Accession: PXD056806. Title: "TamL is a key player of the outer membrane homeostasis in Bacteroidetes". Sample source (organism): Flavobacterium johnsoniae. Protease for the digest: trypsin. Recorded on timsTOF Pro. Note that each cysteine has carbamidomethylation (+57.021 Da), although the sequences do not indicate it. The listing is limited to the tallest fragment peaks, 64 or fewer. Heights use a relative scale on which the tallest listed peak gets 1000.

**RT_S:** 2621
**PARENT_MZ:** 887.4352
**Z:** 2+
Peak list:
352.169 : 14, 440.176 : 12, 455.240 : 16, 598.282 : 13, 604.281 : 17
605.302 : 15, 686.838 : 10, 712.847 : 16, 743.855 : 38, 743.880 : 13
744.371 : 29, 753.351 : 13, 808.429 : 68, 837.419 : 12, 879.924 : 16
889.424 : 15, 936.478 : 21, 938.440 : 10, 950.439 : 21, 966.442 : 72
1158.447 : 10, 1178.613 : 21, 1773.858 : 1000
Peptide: TWGGGHEIQPLGSSYGK - very likely
Mods: none
Calculated mass: 1772.8482 Da
Precursor error: +4.3 ppm
Bonds covered: 6 of 16
Observed mass: 1772.856 Da
Marked peaks: 598.282 (y6) | 686.838 (y13^2+) | 743.880 (y15^2+) | 808.429 (y8) | 936.478 (y9) | 966.442 (b9) | 1178.613 (y11) | 1773.858 (precursor)